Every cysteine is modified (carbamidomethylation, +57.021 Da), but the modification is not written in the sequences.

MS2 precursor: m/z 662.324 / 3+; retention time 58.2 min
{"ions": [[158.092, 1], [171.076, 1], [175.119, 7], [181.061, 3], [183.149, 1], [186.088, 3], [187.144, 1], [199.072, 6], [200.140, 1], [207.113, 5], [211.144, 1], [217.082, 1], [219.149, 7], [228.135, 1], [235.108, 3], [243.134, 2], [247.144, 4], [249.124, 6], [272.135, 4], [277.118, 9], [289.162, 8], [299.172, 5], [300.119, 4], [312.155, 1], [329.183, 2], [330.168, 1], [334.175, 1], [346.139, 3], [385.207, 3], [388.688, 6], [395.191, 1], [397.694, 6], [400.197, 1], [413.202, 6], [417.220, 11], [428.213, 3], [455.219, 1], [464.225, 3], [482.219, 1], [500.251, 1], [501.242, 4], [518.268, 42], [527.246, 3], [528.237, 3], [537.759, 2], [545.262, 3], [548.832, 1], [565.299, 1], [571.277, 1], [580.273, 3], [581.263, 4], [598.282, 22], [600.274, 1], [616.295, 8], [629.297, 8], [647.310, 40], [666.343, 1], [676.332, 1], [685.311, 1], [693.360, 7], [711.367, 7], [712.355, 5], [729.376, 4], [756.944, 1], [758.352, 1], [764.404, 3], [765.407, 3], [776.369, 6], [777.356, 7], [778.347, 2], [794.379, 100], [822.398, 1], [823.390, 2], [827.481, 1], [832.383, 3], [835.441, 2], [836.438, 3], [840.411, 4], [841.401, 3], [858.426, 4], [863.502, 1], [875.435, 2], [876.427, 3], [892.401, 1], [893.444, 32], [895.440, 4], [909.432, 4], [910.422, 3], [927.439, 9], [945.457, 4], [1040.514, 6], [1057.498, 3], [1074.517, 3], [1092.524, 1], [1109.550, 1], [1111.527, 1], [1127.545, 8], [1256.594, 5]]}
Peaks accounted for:
- 175.119: y1
- 289.162: y2
- 417.220: y3
- 518.268: y4
- 647.310: y5
- 794.379: y6
- 397.694: y6^2
- 893.444: y7
- 1040.514: y8
- 1127.545: y9
- 1256.594: y10
- 217.082: b2
- 545.262: b5
- 616.295: b6
- 729.376: b7
- 858.426: b8
- 945.457: b9
- 1092.524: b10
- 158.092: y1-NH3
- 272.135: y2-NH3
- 400.197: y3-NH3
- 500.251: y4-H2O
- 501.242: y4-NH3
- 629.297: y5-H2O
- 776.369: y6-H2O
- 777.356: y6-NH3
- 388.688: y6-H2O^2
- 875.435: y7-H2O
- 876.427: y7-NH3
- 1109.550: y9-H2O
- 676.332: y11-H2O^2
- 199.072: b2-H2O
- 300.119: b3-H2O
- 413.202: b4-H2O
- 527.246: b5-H2O
- 528.237: b5-NH3
- 598.282: b6-H2O
- 711.367: b7-H2O
- 712.355: b7-NH3
- 840.411: b8-H2O
- 841.401: b8-NH3
- 927.439: b9-H2O
- 1074.517: b10-H2O
- 186.088: NA internal
- 200.140: LN-CO internal
- 207.113: SF-CO internal
- 219.149: FV-CO internal
- 228.135: LN internal
- 235.108: SF internal
- 243.134: LE internal
- 247.144: FV internal
- 249.124: FE-CO internal
- 277.118: FE internal
- 299.172: LNA internal
- 312.155: LES-H2O internal
- 329.183: TLN internal
- 330.168: LES internal
- 334.175: SFV internal
- 428.213: NALE internal
Peptide: ESTLNALESFVFETQNR
ID confidence: 99%
Other candidates: none close
Modified residues: none
Calculated monoisotopic mass: 1983.9538 Da
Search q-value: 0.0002
Precursor neutral mass: 1983.950 Da

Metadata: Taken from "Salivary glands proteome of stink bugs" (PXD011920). Sample details: material: salivary glands (mature females); extract: soluble protein, trypsin digest. The sample was digested using trypsin. Instrument = Q Exactive Plus.